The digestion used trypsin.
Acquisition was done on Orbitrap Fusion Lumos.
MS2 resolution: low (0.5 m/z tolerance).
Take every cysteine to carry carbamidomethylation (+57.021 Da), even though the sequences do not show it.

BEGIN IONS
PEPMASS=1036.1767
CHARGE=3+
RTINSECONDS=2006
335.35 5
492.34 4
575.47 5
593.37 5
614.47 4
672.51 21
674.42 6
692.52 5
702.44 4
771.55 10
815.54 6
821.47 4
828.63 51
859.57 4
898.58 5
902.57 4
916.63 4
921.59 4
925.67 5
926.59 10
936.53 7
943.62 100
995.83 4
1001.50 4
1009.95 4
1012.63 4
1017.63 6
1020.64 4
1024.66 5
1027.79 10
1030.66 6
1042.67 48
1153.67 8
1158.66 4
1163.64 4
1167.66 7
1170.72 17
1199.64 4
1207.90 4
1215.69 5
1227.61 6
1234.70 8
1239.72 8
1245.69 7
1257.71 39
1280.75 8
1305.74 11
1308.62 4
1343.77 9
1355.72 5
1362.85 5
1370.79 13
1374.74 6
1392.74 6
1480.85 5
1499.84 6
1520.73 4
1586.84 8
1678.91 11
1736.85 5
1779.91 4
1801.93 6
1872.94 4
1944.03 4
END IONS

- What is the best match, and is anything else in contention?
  {"AAGYETVEDVKAASQSELSQVDGVGNALAAR": 0.99}

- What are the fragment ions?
  y7 = 672.51, y8 = 771.55, y9 = 828.63, y10 = 943.62, y11 = 1042.67, y12 = 1170.72, y13 = 1257.71, y14 = 1370.79, y15 = 1499.84, y16 = 1586.84, y18 = 1801.93, y19 = 1872.94, y20 = 1944.03, b5 = 492.34, b6 = 593.37, b7 = 692.52, b8 = 821.47, b9 = 936.53, b11 = 1163.64, b12 = 1234.70, b13 = 1305.74, b14 = 1392.74, b15 = 1520.73, b17 = 1736.85, y10-NH3 = 926.59, y12-NH3 = 1153.67, y13-H2O = 1239.72, y21-H2O 2+ = 1027.79, b7-H2O = 674.42, b10-H2O = 1017.63, b14-H2O = 1374.74, b18-H2O 2+ = 916.63

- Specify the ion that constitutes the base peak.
  That peak, m/z 943.62, is y10: the last 10 residues (DGVGNALAAR), charge 1+.

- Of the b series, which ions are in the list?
  b5, b6, b7, b8, b9, b11, b12, b13, b14, b15 and b17.

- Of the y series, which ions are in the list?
  y7, y8, y9, y10, y11, y12, y13, y14, y15, y16, y18, y19 and y20.